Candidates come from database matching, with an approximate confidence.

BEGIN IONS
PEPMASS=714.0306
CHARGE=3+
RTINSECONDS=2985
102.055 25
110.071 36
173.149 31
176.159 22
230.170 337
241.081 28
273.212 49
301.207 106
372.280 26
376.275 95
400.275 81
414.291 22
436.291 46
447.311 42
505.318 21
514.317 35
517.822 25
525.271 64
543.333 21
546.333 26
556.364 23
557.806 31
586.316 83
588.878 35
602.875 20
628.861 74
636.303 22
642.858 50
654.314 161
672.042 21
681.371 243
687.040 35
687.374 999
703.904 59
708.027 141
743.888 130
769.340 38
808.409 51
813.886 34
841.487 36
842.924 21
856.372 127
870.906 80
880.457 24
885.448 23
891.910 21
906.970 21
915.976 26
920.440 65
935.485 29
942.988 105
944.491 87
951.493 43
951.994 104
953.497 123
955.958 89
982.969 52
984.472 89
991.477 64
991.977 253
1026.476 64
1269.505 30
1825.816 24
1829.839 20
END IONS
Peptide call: [TMT6plex]-AVNK[TMT6plex]Y[Phospho]GISDEC[Methylthio]K[TMT6plex] - confident, 99%
Modifications: a TMT 6/10/11-plex tag on the N-terminus, a TMT 6/10/11-plex tag on K4, phosphorylation on Y5, methylthio (MMTS) blocking on C11 and a TMT 6/10/11-plex tag on K12
Calculated mass: 2139.0714 Da
Matched intensity: 44%
Cleavages seen: 11 of 11
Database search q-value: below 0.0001
From protein: Titin (Ttn, A2ASS6)
Species: Mus musculus
Observed mass: 2139.070 Da
Residues the ladder does not order: none
Fragment matches:
  102.055 imm(E)
  230.170 cleaved tag
  273.212 a1
  301.207 b1
  372.280 a2
  376.275 y1
  400.275 b2
  436.291 b4^2
  514.317 b3
  525.271 y2
  557.806 b5^2
  586.316 b6^2
  636.303 y3-18
  642.858 b7^2
  654.314 y3
  681.371 parent-98^3
  708.027 parent-18^3
  743.888 b9^2
  769.340 y4
  808.409 b10^2
  813.886 y9^2
  856.372 y5
  870.906 y10^2
  920.440 y11^2
  1026.476 y7
  1269.505 y8

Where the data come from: Species of origin: Mus musculus. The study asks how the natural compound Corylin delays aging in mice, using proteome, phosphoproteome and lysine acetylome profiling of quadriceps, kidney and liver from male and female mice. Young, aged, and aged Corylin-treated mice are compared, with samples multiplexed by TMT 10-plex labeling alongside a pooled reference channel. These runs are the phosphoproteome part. Conditions of this sample: strain: C57BL/6J; material: quadriceps muscle; extract: TiO2 phosphopeptide enrichment (acetyl-lysine flow-through); sex: female; mixed groups: young, aged, aged + Corylin, pooled reference. The proteins underwent trypsin digestion. Acquisition was done on Orbitrap Fusion Lumos.